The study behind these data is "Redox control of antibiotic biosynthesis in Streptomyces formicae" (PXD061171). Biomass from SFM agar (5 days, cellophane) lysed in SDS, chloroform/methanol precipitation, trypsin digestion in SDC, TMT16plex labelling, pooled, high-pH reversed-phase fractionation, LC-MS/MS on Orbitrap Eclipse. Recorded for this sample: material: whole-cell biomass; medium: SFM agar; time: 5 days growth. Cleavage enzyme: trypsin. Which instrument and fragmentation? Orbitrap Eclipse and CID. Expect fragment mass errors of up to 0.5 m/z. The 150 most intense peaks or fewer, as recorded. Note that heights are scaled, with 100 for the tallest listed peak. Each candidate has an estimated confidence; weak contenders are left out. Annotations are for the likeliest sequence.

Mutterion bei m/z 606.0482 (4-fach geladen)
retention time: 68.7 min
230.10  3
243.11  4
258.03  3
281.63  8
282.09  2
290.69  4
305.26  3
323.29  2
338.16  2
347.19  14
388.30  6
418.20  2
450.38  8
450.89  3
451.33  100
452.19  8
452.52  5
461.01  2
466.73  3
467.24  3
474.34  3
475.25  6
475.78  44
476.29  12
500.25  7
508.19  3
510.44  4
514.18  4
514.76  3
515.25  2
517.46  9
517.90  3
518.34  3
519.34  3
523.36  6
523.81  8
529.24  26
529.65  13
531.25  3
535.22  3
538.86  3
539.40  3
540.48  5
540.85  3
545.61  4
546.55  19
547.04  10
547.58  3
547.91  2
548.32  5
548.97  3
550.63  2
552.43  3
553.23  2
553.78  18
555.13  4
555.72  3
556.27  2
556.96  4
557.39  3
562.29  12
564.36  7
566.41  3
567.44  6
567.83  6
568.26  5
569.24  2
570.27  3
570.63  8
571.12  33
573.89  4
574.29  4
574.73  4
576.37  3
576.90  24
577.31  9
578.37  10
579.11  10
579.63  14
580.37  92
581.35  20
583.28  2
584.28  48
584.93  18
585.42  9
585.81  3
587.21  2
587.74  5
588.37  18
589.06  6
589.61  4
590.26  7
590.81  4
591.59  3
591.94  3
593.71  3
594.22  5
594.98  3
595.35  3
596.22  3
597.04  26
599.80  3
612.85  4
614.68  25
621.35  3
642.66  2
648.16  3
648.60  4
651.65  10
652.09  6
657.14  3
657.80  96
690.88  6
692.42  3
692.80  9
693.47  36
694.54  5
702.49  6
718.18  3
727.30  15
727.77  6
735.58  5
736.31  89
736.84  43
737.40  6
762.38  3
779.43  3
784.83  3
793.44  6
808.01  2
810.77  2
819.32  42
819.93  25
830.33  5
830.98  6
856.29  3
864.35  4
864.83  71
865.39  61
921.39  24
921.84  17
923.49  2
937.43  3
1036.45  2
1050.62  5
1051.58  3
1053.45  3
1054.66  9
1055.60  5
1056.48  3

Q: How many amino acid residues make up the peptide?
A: 14 residues long.

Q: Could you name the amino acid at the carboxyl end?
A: It is lysine (K).

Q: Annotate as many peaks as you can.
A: 347.19 y3++ | 451.33 y1+ | 452.19 y1+ isotope | 475.78 y5++ | 562.29 y2-H2O+ | 580.37 y2+ | 692.80 b8++ | 693.47 y3+ | 694.54 y3+ isotope | 727.30 b9-H2O++ | 736.31 b9++ | 819.32 b4+ | 864.83 b11++ | 921.84 b12++

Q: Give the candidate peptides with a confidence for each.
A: [TMTpro]-FETHFEEC[Carbamidomethyl]SPC[Carbamidomethyl]LEK[TMTpro]
Reliability: 99%
Other contenders: none in contention

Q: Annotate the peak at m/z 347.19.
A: m/z 347.19 is due to y3++, that is, the last 3 residues (LEK), charge 2+.

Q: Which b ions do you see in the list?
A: b4, b8, b9, b11 and b12.